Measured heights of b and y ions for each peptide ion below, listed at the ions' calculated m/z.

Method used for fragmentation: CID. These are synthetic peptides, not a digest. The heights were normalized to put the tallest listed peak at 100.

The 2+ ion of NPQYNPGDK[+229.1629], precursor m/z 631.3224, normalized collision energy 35
212.103: I = 2.0 b2
323.192: I = 15.0 y4++
340.162: I = 11.0 b3
376.276: I = 19.0 y1
380.214: I = 2.0 y5++
461.745: I = 2.0 y6++
491.303: I = 4.0 y2
503.225: I = 22.0 b4
525.775: I = 15.0 y7++
548.324: I = 10.0 y3
574.301: I = 58.0 y8++
617.268: I = 35.0 b5
645.377: I = 100.0 y4
714.321: I = 3.0 b6
759.420: I = 56.0 y5
771.342: I = 2.0 b7
886.369: I = 6.0 b8
922.483: I = 26.0 y6
1050.542: I = 2.0 y7

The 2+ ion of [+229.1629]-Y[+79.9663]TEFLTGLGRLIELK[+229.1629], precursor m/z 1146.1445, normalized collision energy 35
376.276: I = 61.0 y1
473.200: I = 10.0 b1
489.360: I = 78.0 y2
529.350: I = 2.0 y7++
574.248: I = 9.0 b2
585.892: I = 2.0 y8++
614.403: I = 5.0 y9++
618.402: I = 60.0 y3
664.927: I = 7.0 y10++
703.290: I = 47.0 b3
721.469: I = 3.0 y11++
724.363: I = 4.0 b10++
731.486: I = 29.0 y4
780.905: I = 3.0 b11++
844.570: I = 40.0 y5
850.359: I = 35.0 b4
901.968: I = 51.0 b13++
910.048: I = 10.0 y14++
958.510: I = 100.0 b14++
963.443: I = 46.0 b5
1000.672: I = 25.0 y6
1057.693: I = 75.0 y7
1064.490: I = 20.0 b6
1121.512: I = 14.0 b7
1170.777: I = 8.0 y8
1227.799: I = 49.0 y9
1234.596: I = 35.0 b8
1291.617: I = 12.0 b9
1328.846: I = 36.0 y10
1441.930: I = 9.0 y11
1447.718: I = 15.0 b10
1560.802: I = 4.0 b11
1588.999: I = 30.0 y12
1673.886: I = 11.0 b12
1718.041: I = 2.0 y13
1802.929: I = 19.0 b13
1819.089: I = 12.0 y14
1916.013: I = 13.0 b14

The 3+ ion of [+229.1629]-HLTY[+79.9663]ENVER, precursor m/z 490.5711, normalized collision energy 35
152.584: I = 1.0 y2++
175.119: I = 32.0 y1
184.118: I = 1.0 b1++
240.660: I = 6.0 b2++
259.140: I = 4.0 y4++
291.184: I = 54.0 b3++
304.162: I = 33.0 y2
323.661: I = 1.0 y5++
367.229: I = 81.0 b1
403.230: I = 100.0 y3
412.699: I = 38.0 b4++
445.176: I = 10.0 y6++
477.220: I = 64.0 b5++
480.313: I = 80.0 b2
495.700: I = 1.0 y7++
517.273: I = 59.0 y4
534.242: I = 69.0 b6++
552.242: I = 40.0 y8++
581.361: I = 20.0 b3
583.776: I = 43.0 b7++
646.315: I = 48.0 y5
648.297: I = 32.0 b8++
824.391: I = 6.0 b4
889.345: I = 43.0 y6
953.433: I = 3.0 b5
990.393: I = 8.0 y7
1067.476: I = 1.0 b6

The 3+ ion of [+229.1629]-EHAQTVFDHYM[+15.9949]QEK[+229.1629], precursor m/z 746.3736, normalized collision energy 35
359.213: I = 10.0 b1
376.276: I = 30.0 y1
398.711: I = 5.0 b5++
448.245: I = 10.0 b6++
472.241: I = 5.0 y5++
496.272: I = 15.0 b2
505.318: I = 15.0 y2
540.771: I = 35.0 y6++
567.309: I = 10.0 b3
579.293: I = 30.0 b8++
598.284: I = 15.0 y7++
633.377: I = 55.0 y3
647.823: I = 100.0 b9++
671.819: I = 25.0 y8++
695.367: I = 20.0 b4
721.353: I = 20.0 y9++
729.354: I = 70.0 b10++
771.877: I = 20.0 y10++
780.412: I = 30.0 y4
796.415: I = 10.0 b5
802.872: I = 30.0 b11++
835.906: I = 10.0 y11++
866.901: I = 15.0 b12++
871.424: I = 10.0 y12++
895.484: I = 15.0 b6
931.422: I = 25.0 b13++
939.954: I = 10.0 y13++
943.476: I = 25.0 y5
1042.552: I = 30.0 b7
1080.535: I = 5.0 y6
1157.579: I = 50.0 b8
1294.638: I = 5.0 b9
1342.630: I = 5.0 y8

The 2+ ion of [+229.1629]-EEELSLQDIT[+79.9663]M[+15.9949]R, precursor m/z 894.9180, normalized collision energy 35
322.154: I = 6.0 y2
359.213: I = 6.0 b1
430.173: I = 2.0 y6++
488.255: I = 22.0 b2
503.168: I = 2.0 y3
586.773: I = 5.0 y9++
616.252: I = 9.0 y4
617.298: I = 100.0 b3
651.294: I = 6.0 y10++
715.815: I = 8.0 y11++
730.382: I = 59.0 b4
731.279: I = 19.0 y5
817.414: I = 17.0 b5
859.338: I = 25.0 y6
930.498: I = 6.0 b6
972.422: I = 2.0 y7
1058.557: I = 9.0 b7
1059.454: I = 7.0 y8
1172.538: I = 3.0 y9
1173.584: I = 32.0 b8
1286.668: I = 9.0 b9
1301.581: I = 2.0 y10
1430.623: I = 3.0 y11
1614.717: I = 3.0 b11

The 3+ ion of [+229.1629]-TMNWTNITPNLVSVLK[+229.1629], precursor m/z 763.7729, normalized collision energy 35
376.276: I = 41.7 y1
444.310: I = 1.1 y6++
462.258: I = 1.1 b2
489.360: I = 100.0 y2
501.331: I = 1.1 y7++
549.858: I = 15.4 y8++
576.301: I = 3.3 b3
588.428: I = 13.2 y3
600.382: I = 6.6 y9++
656.924: I = 26.4 y10++
675.460: I = 28.6 y4
713.945: I = 26.4 y11++
774.529: I = 12.1 y5
863.428: I = 3.3 b5
977.471: I = 5.5 b6
1001.656: I = 2.2 y7
1090.555: I = 26.4 b7
1098.708: I = 12.1 y8
1191.603: I = 26.4 b8
1199.756: I = 3.3 y9

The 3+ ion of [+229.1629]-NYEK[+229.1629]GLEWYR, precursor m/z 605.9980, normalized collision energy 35
175.119: I = 3.0 y1
338.182: I = 2.0 y2
344.213: I = 4.0 b1
497.292: I = 7.0 b4++
507.276: I = 6.0 b2
524.262: I = 28.0 y3
525.803: I = 11.0 b5++
582.345: I = 21.0 b6++
590.837: I = 25.0 y7++
636.319: I = 10.0 b3
646.866: I = 100.0 b7++
653.304: I = 3.0 y4
655.359: I = 6.0 y8++
736.890: I = 14.0 y9++
739.906: I = 25.0 b8++
766.388: I = 1.0 y5
821.438: I = 21.0 b9++
823.410: I = 13.0 y6